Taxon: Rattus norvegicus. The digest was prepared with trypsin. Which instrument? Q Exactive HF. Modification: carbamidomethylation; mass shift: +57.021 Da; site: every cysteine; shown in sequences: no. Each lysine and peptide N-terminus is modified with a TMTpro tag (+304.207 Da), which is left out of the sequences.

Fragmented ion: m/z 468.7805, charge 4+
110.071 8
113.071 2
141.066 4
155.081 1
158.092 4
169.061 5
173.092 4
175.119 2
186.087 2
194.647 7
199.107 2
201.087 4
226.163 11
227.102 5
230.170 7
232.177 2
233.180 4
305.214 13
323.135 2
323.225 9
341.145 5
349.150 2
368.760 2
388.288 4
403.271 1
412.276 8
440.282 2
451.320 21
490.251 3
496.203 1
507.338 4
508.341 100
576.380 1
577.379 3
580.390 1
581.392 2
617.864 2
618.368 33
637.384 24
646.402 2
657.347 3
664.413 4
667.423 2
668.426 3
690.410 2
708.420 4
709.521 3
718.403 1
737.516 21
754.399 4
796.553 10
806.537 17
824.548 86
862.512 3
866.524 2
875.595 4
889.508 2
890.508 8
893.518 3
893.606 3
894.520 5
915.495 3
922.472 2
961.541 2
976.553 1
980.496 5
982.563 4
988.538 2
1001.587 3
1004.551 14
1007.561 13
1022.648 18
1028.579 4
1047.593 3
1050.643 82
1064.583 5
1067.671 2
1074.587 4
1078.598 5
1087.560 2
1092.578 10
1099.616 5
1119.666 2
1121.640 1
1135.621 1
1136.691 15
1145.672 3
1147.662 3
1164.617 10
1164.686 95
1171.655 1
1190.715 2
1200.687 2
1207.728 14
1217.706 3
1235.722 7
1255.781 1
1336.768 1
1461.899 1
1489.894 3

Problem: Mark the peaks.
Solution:
451.320	y1+
226.163	y1++
508.341	y2+
637.384	y3+
708.420	y4+
737.516	b1+
824.548	b2+
1050.643	b4+
1164.686	b5+
1235.722	b6+
618.368	b6++
690.410	y4-H2O+
806.537	b2-H2O+
1147.662	b5-NH3+
1217.706	b6-H2O+
709.521	a1+
796.553	a2+
893.606	a3+
1022.648	a4+
1136.691	a5+
1207.728	a6+
158.092	int(NA-CO)
173.092	int(AE-CO)
186.087	int(NA)
199.107	int(PE-CO)
201.087	int(AE)
227.102	int(PE)
323.135	int(PEN-H2O)
341.145	int(PEN)
305.214	tag ion

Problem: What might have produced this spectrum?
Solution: KSPENAEGK - 0.99

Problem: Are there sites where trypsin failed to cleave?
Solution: Missed after K1; count 1.

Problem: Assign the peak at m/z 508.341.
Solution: The ion observed at m/z 508.341 is y2+. It represents the last 2 residues (GK), charge 1+.